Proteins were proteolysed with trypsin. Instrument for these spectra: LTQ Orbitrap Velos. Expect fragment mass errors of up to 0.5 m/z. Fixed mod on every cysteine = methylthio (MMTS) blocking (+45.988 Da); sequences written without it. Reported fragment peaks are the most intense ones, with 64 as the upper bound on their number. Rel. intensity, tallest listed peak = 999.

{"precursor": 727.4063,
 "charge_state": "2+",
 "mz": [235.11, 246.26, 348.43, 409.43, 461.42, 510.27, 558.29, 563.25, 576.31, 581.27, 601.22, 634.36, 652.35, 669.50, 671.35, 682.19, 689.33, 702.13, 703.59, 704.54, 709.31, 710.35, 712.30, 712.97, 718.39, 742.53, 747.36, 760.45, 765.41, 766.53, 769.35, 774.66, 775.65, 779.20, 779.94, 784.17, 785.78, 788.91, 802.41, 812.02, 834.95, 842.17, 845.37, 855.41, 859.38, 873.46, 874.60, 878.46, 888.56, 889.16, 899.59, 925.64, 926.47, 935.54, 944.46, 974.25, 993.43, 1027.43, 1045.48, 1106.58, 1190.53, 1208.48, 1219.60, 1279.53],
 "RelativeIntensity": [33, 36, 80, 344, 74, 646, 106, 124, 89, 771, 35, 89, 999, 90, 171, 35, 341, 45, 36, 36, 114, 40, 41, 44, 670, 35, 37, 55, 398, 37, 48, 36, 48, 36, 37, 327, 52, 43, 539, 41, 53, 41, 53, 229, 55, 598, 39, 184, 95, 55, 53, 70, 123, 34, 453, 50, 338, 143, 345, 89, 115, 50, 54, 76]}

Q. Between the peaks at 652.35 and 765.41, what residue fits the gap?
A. The distance between the peaks is 113.06, which fits the residue mass of leucine or isoleucine (L/I), 113.08.

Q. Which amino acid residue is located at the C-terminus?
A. R (arginine).

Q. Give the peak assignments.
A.
- y2 +AR, 246.26
- y4 +TY, 510.27
- y5 +A, 581.27
- y6 +A, 652.35
- y7 +L, 765.41
- y8 +L, 878.46
- y9 +D, 993.43
- y10 +L, 1106.58
- y11 +L, 1219.60
- b2 +SF, 235.11
- b5 +LLD, 576.31
- b6 +L, 689.33
- b7 +L, 802.41
- b8 +A, 873.46
- b9 +A, 944.46
- b10 +T, 1045.48
- b11 +Y, 1208.48
- b12 +A, 1279.53
- y5-18, 563.25
- y6-18, 634.36
- y7-18, 747.36
- b5-18, 558.29
- b6-18, 671.35
- b8-18, 855.41
- b9-18, 926.47
- b10-18, 1027.43
- b11-18, 1190.53
- precursor-18^2+, 718.39
- y7 isotope, 766.53
- b8 isotope, 874.60

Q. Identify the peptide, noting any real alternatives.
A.
- SFLLDLLAATYAR 99%